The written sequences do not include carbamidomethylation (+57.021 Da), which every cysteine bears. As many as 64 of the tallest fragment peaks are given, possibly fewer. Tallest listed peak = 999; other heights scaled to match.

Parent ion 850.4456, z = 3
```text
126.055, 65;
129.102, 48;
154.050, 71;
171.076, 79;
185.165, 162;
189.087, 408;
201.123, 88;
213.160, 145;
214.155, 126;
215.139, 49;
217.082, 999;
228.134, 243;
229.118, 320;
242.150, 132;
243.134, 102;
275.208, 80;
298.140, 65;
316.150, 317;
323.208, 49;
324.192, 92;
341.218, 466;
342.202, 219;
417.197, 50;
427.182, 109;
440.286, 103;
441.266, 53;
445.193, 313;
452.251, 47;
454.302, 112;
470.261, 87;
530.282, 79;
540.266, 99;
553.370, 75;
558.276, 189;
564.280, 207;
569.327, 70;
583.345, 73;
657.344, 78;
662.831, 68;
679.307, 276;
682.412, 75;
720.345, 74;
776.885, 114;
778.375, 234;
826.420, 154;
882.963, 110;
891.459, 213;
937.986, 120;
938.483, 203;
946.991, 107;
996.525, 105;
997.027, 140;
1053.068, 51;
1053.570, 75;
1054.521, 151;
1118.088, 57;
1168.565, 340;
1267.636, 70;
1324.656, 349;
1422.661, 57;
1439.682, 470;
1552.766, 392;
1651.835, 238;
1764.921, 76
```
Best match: SEVELVQIVIDGVNYLVDCEKK
Posterior probability: 0.99
Alternatives: nothing close
PTMs: only the fixed ones | Mass error: +2.2 ppm | Explained intensity: 93% | Source protein: Creatine kinase S-type, mitochondrial (CKMT2, P17540) | Protein's organism: Homo sapiens
Labelled peaks: y2 275.208 | y4 564.280 | y5 679.307 | y6 778.375 | y7 891.459 | y8 1054.521 | y9 1168.565 | y10 1267.636 | y11 1324.656 | y11++ 662.831 | y12 1439.682 | y12++ 720.345 | y13 1552.766 | y13++ 776.885 | y14 1651.835 | y14++ 826.420 | y15 1764.921 | y15++ 882.963 | y16++ 946.991 | y17++ 996.525 | y18++ 1053.068 | b2 217.082 | b3 316.150 | b4 445.193 | b5 558.276 | b6 657.344 | y1-H2O 129.102 | y12-NH3 1422.661 | y16-H2O++ 937.986 | y16-NH3++ 938.483 | b3-H2O 298.140 | b4-H2O 427.182 | b5-H2O 540.266 | a2 189.087 | a4 417.197 | a5 530.282 | internal LV-CO 185.165 | internal EV-CO 201.123 | internal LV 213.160 | internal QI-CO 214.155 | internal EL-CO 215.139 | internal VQ 228.134 | internal EV 229.118 | internal QI 242.150 | internal EL 243.134 | internal VEL-H2O 324.192 | internal LVQ 341.218 | internal VEL 342.202 | internal VQIV 440.286 | internal LVQI 454.302 | internal ELVQ 470.261 | y17++ M+1 997.027 | y18++ M+1 1053.570

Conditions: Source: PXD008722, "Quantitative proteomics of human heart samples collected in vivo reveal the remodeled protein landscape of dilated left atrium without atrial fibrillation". Sample organism: Homo sapiens. Sample conditions: material: right atrium biopsy; clinical group: mitral valve regurgitation; fraction: 5. Digested with trypsin. MS instrument: Q Exactive | fragmentation: HCD.